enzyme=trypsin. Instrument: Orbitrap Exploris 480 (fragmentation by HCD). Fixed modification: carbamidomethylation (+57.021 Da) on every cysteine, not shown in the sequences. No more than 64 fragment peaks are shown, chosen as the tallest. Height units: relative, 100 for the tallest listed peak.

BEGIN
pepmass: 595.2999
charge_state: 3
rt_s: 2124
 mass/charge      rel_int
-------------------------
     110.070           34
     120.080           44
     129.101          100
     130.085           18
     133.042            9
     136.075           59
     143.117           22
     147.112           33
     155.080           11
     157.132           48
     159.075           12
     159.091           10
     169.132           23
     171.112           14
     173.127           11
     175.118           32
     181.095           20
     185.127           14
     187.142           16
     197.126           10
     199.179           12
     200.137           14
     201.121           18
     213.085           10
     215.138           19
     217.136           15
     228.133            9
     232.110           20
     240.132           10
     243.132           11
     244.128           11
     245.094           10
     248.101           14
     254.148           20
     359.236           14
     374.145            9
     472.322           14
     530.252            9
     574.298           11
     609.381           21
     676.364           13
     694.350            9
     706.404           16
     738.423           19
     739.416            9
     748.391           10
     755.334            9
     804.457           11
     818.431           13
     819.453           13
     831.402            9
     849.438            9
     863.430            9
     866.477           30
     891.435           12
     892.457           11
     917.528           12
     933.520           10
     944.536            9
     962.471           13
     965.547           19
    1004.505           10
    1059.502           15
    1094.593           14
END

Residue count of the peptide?
16 residues long.

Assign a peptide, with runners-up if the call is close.
M[Oxidation]PGMSGLEVQEHLLAR
Reliability: 0.90
Competing matches: MPGM[Oxidation]SGLEVQEHLLAR (0.10)
Localization is not certain.

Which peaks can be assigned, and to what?
m/z 110.070: immonium H
m/z 175.118: y1
m/z 181.095: b2-CH4SO
m/z 245.094: b2
m/z 359.236: y3
m/z 472.322: y4
m/z 609.381: y5
m/z 676.364: y12^2
m/z 738.423: y6
m/z 755.334: b8-CH4SO
m/z 866.477: y7
m/z 965.547: y8
m/z 1094.593: y9

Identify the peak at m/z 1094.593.
m/z 1094.593 is due to y9, that is, the last 9 residues (EVQEHLLAR), charge 1+.

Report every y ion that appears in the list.
y1, y3, y4, y5, y6, y7, y8, y9 and y12.

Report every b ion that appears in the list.
b2.